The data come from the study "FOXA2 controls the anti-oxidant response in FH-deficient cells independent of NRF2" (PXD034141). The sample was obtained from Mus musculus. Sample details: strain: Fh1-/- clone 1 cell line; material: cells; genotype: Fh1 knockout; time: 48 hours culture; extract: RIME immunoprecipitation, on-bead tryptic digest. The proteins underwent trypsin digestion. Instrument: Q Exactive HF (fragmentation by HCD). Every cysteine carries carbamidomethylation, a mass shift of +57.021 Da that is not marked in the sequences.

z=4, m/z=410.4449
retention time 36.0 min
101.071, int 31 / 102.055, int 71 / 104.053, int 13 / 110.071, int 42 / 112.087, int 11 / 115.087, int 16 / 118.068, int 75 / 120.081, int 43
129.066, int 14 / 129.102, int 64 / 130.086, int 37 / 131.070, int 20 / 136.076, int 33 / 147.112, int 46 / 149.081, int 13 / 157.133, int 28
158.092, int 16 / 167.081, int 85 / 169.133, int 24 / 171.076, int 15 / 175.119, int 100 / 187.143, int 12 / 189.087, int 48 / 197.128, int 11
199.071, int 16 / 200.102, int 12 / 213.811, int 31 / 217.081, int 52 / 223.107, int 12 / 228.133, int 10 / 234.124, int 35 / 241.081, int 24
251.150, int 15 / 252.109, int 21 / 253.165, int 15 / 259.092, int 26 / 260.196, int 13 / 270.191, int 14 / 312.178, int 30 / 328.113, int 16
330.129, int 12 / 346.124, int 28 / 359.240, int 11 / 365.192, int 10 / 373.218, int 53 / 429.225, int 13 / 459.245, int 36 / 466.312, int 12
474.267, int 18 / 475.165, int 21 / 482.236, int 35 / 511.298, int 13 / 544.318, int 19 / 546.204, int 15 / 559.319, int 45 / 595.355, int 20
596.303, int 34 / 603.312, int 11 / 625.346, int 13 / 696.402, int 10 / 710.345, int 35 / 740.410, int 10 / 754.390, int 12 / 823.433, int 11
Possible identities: {"SEEEAQAALNHFHR": "99%"}
Monoisotopic mass: 1637.7546 Da
Error: -2.5 ppm
Share of listed intensity explained: 40%
Cleavages seen: 10 of 13
Source protein: Probable RNA-binding protein 19 (Rbm19, Q8R3C6)
Neutral mass: 1637.750 Da
Residues whose order the peaks leave open: S1-E2, Q6-A8
Labelled peaks: y1 175.119 | Imm-E 102.055 | b2 217.081 | a2 189.087 | Imm-F 120.081 | Imm-H 110.071 | y3 459.245 | y5 710.345 | y4 596.303 | Imm-Q 101.071 | y2 312.178 | b3 346.124 | b4 475.165 | y1-NH3 158.092 | b2-H2O 199.071 | b3-H2O 328.113 | b5 546.204 | internal-EEA 330.129 | Imm-R-NH3 112.087 | y6 823.433 | y9(3+) 365.192